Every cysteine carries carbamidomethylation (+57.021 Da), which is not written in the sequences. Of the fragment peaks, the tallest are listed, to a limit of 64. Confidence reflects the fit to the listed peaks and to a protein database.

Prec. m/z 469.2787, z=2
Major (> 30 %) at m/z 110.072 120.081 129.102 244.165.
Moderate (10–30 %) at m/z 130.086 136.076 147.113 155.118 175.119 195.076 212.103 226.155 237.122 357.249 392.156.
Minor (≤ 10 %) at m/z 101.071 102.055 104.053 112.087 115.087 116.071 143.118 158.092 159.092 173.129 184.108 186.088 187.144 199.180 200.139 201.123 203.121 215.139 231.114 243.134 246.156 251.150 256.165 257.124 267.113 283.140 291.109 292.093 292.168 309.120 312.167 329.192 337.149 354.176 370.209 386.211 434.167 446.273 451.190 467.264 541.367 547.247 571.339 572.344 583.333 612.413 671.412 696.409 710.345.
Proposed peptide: NPNAALIPK - 99%
Modified residues: none
Molecular formula: C42H72N12O12
Monoisotopic mass: 936.5393 Da
Error: +3.8 ppm
Bond coverage: 6 of 8
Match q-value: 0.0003
Protein: Wdr1p (NCU00650, Q7SI02)
Organism: Neurospora crassa
Fragment ions: 129.10 [y1-H2O] | 130.09 [y1-NH3] | 147.11 [y1] | 184.11 [a2] | 195.08 [b2-NH3] | 212.10 [b2] | 226.16 [y2-H2O] | 244.17 [y2] | 256.17 [internal AAL] | 257.12 [internal NAA] | 283.14 [internal PNA] | 309.12 [b3-NH3] | 354.18 [internal PNAA] | 357.25 [y3] | 370.21 [internal NAAL] | 451.19 [b5-NH3] | 467.26 [internal PNAAL] | 541.37 [y5] | 612.41 [y6]

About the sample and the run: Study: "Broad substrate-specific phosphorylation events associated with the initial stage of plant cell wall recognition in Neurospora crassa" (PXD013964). The sample originates from Neurospora crassa. Experimental condition: strain: FGSC 2489; genotype: wild type; medium: Vogel's salts, pre-grown on 2% sucrose; treatment: glucomannodextrins; dose: 2 mM; time: 2 minute. Cleaved with trypsin. MS instrument: Q Exactive.